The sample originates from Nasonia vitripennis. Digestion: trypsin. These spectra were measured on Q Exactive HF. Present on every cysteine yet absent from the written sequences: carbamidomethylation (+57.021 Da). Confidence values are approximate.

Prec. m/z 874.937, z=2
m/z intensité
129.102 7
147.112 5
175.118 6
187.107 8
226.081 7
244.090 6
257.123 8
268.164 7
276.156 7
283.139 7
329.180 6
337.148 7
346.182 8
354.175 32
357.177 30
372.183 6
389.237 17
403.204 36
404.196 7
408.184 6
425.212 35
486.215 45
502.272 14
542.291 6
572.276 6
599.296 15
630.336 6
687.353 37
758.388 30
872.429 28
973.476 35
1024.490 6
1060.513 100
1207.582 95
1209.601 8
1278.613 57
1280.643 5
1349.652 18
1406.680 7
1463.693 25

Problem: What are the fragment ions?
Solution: 175.118 (y1 +R) | 346.182 (y3 +GN) | 403.204 (y4 +G) | 502.272 (y5 +V) | 630.336 (y6 +Q) | 687.353 (y7 +G) | 758.388 (y8 +A) | 872.429 (y9 +N) | 973.476 (y10 +T) | 1060.513 (y11 +S) | 1207.582 (y12 +F) | 1278.613 (y13 +A) | 1349.652 (y14 +A) | 1406.680 (y15 +G) | 1463.693 (y16 +G) | 187.107 (b2 +VS) | 542.291 (b7) | 268.164 (b3-H2O) | 257.123 (int. AGQ)

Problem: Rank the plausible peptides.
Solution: VSVGGAAFSTNAGQVGGNR
Certainty: 0.99

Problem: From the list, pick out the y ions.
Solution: y1, y3, y4, y5, y6, y7, y8, y9, y10, y11, y12, y13, y14, y15 and y16.

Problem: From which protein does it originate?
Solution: RRM domain-containing protein (A0A7M7Q717), residues 476 to 494 (other genes whose proteins hold it: 5).

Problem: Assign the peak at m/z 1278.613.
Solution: m/z 1278.613 is assigned as y13, that is, the last 13 residues (AFSTNAGQVGGNR), charge 1+.